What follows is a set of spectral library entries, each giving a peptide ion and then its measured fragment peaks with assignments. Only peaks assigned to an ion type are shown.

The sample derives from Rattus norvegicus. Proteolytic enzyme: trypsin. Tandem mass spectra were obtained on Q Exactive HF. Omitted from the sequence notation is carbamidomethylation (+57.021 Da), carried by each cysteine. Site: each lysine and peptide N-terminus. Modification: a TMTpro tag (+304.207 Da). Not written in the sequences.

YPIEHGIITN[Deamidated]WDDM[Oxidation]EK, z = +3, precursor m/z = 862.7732
110.071 (19) [imm H],
136.076 (25) [imm Y],
305.214 (30) [cleaved tag],
440.283 (18) [a1],
451.320 (56) [y1],
468.277 (59) [b1],
580.362 (16) [y2],
663.399 (24) [y3-CH4SO],
678.413 (33) [b3],
727.397 (13) [y3],
778.424 (16) [y4-CH4SO],
779.467 (9) [a4],
807.457 (100) [b4],
842.424 (10) [y4],
893.453 (23) [y5-CH4SO],
957.451 (13) [y5],
1079.532 (41) [y6-CH4SO],
1143.530 (21) [y6],
1194.558 (28) [y7-CH4SO],
1199.711 (11) [a8],
1227.705 (68) [b8],
1258.558 (15) [y7],
1295.607 (30) [y8-CH4SO],
1310.742 (28) [b9-H2O],
1328.752 (11) [b9],
1359.605 (14) [y8],
1425.770 (10) [b10-H2O],
1443.781 (70) [b10],
1715.857 (14) [y12-CH4SO],
1859.911 (15) [b13],
2055.032 (15) [y15-CH4SO]
Probability correct: 99%